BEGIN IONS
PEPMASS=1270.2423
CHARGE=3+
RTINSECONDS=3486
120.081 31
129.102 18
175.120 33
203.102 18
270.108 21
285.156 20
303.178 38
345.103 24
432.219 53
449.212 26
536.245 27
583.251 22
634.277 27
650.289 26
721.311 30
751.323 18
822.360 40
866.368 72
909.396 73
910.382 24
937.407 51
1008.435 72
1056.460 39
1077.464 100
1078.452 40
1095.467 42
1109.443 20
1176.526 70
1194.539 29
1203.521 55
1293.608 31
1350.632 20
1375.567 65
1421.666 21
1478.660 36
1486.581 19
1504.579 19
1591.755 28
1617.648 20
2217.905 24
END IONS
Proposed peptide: (pyro)-QVTHSNTDAASVVGAGIPDGPSFNQGDFFSTSSDEQR (confidence 0.99)
Mods: cyclisation to pyroglutamate on the N-terminus
Monoisotopic mass: 3807.6885 Da
Bonds covered: 25 of 36
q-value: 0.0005
Source protein: Cell wall protein, putative (AFUA_5G08180, Q4WUE6)
Precursor neutral mass: 3807.705 Da
Ions assigned:
y(1): 175.120
y(2): 303.178
y(3): 432.219
y(5): 634.277
y(6): 721.311
y(7): 822.360
y(8): 909.396
y(9): 1056.460
y(10): 1203.521
y(12): 1375.567
y(14): 1617.648
y(20): 2217.905
b(4): 449.212
b(5): 536.245
b(6): 650.289
b(7): 751.323
b(8): 866.368
b(9): 937.407
b(10): 1008.435
b(11): 1095.467
b(12): 1194.539
b(13): 1293.608
b(14): 1350.632
b(15): 1421.666
b(16): 1478.660
b(17): 1591.755
y(13)-NH3: 1486.581
b(11)-H2O: 1077.464
b(11)-NH3: 1078.452
b(12)-H2O: 1176.526
internal-PDG: 270.108
internal-VGAG: 285.156
F immonium: 120.081

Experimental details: Sample conditions: material: conidial surface peptides (trypsin shaving); medium: potato dextrose agar. Enzyme used for proteolysis: trypsin. Instrument used: Q Exactive HF.